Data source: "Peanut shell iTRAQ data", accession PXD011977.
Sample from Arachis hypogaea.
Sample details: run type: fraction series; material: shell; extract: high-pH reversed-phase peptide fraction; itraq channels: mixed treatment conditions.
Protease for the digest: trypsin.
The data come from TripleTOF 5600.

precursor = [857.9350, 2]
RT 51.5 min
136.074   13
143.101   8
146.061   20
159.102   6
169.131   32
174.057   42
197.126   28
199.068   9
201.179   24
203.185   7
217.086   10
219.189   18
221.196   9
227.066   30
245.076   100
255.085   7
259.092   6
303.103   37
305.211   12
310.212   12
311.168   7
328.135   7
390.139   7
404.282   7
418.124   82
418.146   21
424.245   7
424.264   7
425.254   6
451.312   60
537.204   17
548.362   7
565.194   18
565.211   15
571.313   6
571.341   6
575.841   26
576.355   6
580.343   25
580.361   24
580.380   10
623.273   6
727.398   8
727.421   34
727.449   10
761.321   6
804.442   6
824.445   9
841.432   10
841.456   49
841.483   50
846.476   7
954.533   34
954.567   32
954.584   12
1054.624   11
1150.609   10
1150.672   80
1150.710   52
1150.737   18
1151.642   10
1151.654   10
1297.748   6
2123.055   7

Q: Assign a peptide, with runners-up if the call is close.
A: (+42.01)-MEDFPVINFEK(+304.21)
Match probability: 99%
Runners-up: nothing close

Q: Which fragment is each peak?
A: {"a1": 146.061, "b1": 174.057, "PV internal": 197.126, "ED-H2O internal": 227.066, "ED internal": 245.076, "b2": 303.103, "tag ion": 305.211, "PVI internal": 310.212, "a3": 390.139, "b3": 418.124, "y1": 451.312, "a4": 537.204, "b4": 565.194, "y7^2+": 575.841, "y2": 580.361, "y3": 727.421, "b6": 761.321, "y4-NH3": 824.445, "y4": 841.483, "y5": 954.567, "y7": 1150.672, "y8": 1297.748}

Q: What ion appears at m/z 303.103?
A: m/z 303.103 represents b2, namely the first 2 residues (ME), charge 1+.

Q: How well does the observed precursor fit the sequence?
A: m/z (calc) = 857.9368; error = -2.1 ppm.

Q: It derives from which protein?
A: aminocyclopropanecarboxylate oxidase (Ahy_B07g088238, A0A444YDZ3), residues 1 to 11.